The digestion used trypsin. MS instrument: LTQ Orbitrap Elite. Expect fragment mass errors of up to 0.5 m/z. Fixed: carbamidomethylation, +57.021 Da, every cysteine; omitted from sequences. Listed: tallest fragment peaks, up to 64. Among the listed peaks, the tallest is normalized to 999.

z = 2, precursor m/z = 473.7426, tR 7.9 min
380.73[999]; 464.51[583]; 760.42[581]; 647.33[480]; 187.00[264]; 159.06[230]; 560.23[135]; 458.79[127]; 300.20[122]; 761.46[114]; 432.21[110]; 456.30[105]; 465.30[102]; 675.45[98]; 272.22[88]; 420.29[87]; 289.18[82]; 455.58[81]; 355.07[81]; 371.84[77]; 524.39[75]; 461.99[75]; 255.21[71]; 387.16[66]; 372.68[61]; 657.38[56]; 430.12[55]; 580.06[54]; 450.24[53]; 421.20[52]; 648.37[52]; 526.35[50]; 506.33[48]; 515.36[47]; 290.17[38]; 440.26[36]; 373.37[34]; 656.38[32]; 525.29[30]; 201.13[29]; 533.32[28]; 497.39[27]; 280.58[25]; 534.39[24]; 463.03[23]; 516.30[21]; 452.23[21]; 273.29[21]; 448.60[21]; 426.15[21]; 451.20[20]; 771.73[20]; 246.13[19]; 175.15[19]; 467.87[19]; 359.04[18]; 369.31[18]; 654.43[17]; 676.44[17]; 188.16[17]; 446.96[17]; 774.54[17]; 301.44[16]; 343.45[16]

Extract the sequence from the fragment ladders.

Precursor m/z 473.7426 at 2+ works out to 945.471 Da neutral mass.

y series, reading in from the C-terminus, initial value water plus a proton (19.018):
y1 175.15: +156.13 = R
y3 432.21: +257.06 = a gap, perhaps A + W, or C(+57.02) + P, or E + K/Q, or R + T
y4 560.23: +128.02 = K/Q
y5 647.33: +87.10 = S
y6 760.42: +113.09 = L/I
From the last y ion up to MH+: 186.06 = a gap, perhaps W, or A + D, or E + G, or S + V

b ions read from the N-terminal end; the starting point is a proton (1.007):
b ion 187.00: +185.99 = a gap, perhaps W, or A + D, or E + G, or S + V
b ion 300.20: +113.20 = L/I
b ion 387.16: +86.96 = S
b ion 515.36: +128.20 = K/Q
b ion 675.45: +160.09 = C(+57.02)
What remains between the final b ion and the whole peptide (MH+, less water)? 253.02 = a gap, perhaps P + R

Joining the ladders at b 675.45 and y 175.15: 96.89 = P

The steps fix (185.99 Da)LS(K/Q)CPR, where a mass stands for residues that they leave open. L is written for L/I.

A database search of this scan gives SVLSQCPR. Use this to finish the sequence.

185.99: SV, 186.100 by calculation
Peptide mass: 945.470 Da (calculated).

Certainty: secure, 99%
Fragment matches: 175.15 [y(1) +R], 432.21 [y(3) +CP], 560.23 [y(4) +Q], 647.33 [y(5) +S], 760.42 [y(6) +L], 380.73 [y(6)++], 187.00 [b(2) +SV], 300.20 [b(3) +L], 387.16 [b(4) +S], 515.36 [b(5) +Q], 675.45 [b(6) +C], 255.21 [y(2)-NH3], 657.38 [b(6)-H2O], 159.06 [a(2)], 272.22 [y(2) or a(3)], 464.51 [precursor-H2O++], 516.30 [b(5) 13C], 648.37 [y(5) 13C], 676.44 [b(6) 13C], 761.46 [y(6) 13C]